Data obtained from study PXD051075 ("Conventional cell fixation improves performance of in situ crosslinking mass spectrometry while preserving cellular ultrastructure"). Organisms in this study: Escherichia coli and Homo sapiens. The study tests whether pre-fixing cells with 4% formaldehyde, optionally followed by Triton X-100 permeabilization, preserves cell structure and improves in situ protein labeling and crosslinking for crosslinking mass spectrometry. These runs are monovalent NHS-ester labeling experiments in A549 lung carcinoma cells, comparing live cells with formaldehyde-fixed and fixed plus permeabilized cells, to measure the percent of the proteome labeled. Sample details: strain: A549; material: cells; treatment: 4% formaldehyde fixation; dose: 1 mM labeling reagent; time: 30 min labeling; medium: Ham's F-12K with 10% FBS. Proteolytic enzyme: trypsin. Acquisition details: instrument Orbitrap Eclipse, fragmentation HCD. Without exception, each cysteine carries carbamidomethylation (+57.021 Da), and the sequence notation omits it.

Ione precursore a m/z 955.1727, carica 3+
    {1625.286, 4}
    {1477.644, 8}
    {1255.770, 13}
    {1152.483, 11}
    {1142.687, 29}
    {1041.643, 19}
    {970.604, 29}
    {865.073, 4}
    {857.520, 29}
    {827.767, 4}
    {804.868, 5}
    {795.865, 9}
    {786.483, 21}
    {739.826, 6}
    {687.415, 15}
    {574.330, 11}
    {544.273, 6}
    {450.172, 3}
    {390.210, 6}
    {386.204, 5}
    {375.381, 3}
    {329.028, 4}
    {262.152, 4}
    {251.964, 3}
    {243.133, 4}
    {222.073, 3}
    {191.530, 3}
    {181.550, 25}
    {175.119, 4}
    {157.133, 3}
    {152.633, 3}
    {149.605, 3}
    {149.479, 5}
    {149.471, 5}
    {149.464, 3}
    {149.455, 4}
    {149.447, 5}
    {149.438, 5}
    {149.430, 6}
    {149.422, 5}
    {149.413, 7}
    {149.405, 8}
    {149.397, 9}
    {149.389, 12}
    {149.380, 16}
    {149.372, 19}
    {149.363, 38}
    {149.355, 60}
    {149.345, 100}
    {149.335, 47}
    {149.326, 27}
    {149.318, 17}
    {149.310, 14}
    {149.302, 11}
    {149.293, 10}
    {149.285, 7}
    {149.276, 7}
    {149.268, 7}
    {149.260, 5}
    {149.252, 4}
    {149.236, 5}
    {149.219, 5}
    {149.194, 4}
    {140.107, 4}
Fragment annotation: {"175.119": "y1 +R", "262.152": "y2 +S", "390.210": "y3 +Q", "574.330": "y4 +K[Propionyl]", "687.415": "y5 +I", "786.483": "y6 +V", "857.520": "y7 +A", "970.604": "y8 +I", "1041.643": "y9 +A", "1142.687": "y10 +T", "1255.770": "y11 +L", "386.204": "b5", "544.273": "b7 +SA", "1152.483": "b13", "1477.644": "b16-H2O"}
First choice: AVSGASAGDYSDAIETLLTAIAVIK[Propionyl]QSR
Match confidence: 0.90
Other candidates: -
Elemental formula: C124H207N33O44
Precursor error: -0.4 ppm
Matched intensity: 27%
Bonds covered: 14 of 27
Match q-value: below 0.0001
From protein: Cleavage and polyadenylation specificity factor subunit 7 (CPSF7, Q8N684)
Position in protein: 355-382
Organism: Homo sapiens
Measured neutral mass: 2862.496 Da